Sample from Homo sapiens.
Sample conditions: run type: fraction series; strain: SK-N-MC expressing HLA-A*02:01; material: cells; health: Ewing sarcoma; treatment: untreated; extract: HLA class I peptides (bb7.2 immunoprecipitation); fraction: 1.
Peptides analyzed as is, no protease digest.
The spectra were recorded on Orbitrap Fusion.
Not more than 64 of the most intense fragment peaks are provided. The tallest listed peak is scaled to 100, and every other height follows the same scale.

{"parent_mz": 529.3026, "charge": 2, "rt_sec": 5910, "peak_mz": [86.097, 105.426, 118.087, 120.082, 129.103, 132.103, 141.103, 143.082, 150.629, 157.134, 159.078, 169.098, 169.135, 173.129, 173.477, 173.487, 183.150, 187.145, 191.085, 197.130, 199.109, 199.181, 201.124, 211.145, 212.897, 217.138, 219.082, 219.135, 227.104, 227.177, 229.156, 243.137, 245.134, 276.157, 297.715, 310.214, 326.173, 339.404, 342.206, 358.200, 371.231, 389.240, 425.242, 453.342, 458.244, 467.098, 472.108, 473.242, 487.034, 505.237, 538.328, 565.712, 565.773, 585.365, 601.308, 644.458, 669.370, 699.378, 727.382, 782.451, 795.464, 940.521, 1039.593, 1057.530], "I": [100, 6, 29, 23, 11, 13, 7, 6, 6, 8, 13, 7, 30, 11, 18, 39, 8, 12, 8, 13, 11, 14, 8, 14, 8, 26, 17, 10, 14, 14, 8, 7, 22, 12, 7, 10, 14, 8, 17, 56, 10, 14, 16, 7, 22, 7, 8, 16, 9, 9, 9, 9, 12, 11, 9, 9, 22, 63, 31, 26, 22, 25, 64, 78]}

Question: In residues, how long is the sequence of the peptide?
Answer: 10 residues.

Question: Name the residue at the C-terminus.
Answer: V (valine).

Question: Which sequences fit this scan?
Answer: IMIDPVLGTV [almost certain]

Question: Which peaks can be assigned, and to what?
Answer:
- imm. L/I, 86.097
- y1, 118.087
- y2-H2O, 201.124
- a2, 217.138
- y2, 219.135
- b2, 245.134
- y3, 276.157
- int(PVL), 310.214
- int(IDP), 326.173
- y4-H2O, 371.231
- y4, 389.240
- int(IDPV), 425.242
- b4, 473.242
- y6, 585.365
- b6, 669.370
- b7, 782.451
- y8-H2O, 795.464
- b9, 940.521

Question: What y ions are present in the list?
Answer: y1, y2, y3, y4 and y6.

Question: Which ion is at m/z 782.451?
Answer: m/z 782.451, ion b7, the first 7 residues (IMIDPVL), charge 1+.